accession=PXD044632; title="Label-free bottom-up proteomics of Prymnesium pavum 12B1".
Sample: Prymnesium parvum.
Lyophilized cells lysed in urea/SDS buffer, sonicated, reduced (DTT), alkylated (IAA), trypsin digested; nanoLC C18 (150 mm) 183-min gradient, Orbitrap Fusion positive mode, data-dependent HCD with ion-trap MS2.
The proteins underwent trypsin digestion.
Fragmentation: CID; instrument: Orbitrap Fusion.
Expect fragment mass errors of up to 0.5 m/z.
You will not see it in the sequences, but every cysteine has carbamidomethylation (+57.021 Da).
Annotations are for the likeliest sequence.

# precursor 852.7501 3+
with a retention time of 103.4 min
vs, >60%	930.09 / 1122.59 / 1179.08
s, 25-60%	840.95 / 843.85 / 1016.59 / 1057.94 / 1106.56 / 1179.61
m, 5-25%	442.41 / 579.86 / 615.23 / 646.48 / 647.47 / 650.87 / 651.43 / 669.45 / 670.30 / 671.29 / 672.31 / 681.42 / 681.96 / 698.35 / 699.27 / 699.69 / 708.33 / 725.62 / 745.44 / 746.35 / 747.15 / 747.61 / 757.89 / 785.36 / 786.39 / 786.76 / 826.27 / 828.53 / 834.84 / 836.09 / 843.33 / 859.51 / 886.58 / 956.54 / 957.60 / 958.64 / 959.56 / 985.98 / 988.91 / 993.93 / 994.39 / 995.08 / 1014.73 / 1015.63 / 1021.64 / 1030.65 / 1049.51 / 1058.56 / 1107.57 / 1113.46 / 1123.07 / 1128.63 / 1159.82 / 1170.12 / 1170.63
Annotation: 672.31 -> b13(2+); 681.42 -> b6-NH3; 698.35 -> b6; 757.89 -> y13(2+); 785.36 -> b7; 886.58 -> y16(2+); 930.09 -> y17(2+); 993.93 -> y18(2+); 1057.94 -> y19(2+); 1113.46 -> y20-H2O(2+); 1122.59 -> y20(2+); 1170.12 -> b21(2+) or y21-H2O(2+); 1179.08 -> y21(2+)
Match: AQIEQQSGSITSLYESMKDLEAK 90%
Modified residues: none; Molecular formula: C108H178N28O41S; Theoretical neutral mass: 2555.2425 Da; Matched intensity: 37%; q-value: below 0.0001; Protein's organism: Prymnesium parvum; Observed mass: 2555.228 Da; Order not fixed by the main ion series: A1-Q2, G8-I10, T11-L13, Y14-K23